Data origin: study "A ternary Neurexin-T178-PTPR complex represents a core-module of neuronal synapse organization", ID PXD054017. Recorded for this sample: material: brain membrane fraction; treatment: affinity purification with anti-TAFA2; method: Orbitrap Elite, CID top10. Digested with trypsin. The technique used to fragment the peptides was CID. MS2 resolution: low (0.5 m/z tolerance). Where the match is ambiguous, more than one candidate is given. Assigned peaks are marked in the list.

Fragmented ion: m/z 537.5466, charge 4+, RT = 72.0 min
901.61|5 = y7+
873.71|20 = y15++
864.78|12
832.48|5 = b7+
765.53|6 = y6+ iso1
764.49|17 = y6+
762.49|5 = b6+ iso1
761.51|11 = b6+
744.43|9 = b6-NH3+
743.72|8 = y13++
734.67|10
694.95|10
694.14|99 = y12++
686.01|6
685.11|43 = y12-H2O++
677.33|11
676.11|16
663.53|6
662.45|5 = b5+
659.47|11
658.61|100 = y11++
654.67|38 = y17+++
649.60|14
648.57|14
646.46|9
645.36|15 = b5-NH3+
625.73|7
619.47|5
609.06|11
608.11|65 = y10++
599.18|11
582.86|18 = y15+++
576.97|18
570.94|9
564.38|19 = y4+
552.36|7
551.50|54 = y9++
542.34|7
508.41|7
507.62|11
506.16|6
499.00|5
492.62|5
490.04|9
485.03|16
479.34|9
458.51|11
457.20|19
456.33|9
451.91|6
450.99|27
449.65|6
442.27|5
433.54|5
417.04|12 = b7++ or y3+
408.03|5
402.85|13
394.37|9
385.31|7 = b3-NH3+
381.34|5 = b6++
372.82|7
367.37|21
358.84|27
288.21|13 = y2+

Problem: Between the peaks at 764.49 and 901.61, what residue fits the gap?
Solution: Observed 137.12, residue mass 137.06, matched to histidine (H).

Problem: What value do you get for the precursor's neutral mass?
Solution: In daltons, 2146.157, from (m/z − 1.00728) × 4.

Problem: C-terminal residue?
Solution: R = arginine.

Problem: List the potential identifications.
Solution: WSKPYVATLSLHSLFELR
Est. probability: 0.99

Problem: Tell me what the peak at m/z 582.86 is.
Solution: The signal at m/z 582.86 is annotated y15+++: the last 15 residues (PYVATLSLHSLFELR), charge 3+.

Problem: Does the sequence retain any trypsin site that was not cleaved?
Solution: No, none.

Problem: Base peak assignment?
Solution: Ion: y11++. m/z: 658.61. Corresponds to the last 11 residues (TLSLHSLFELR), charge 2+.

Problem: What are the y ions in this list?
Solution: y2, y4, y6, y7, y9, y10, y11, y12, y13, y15 and y17.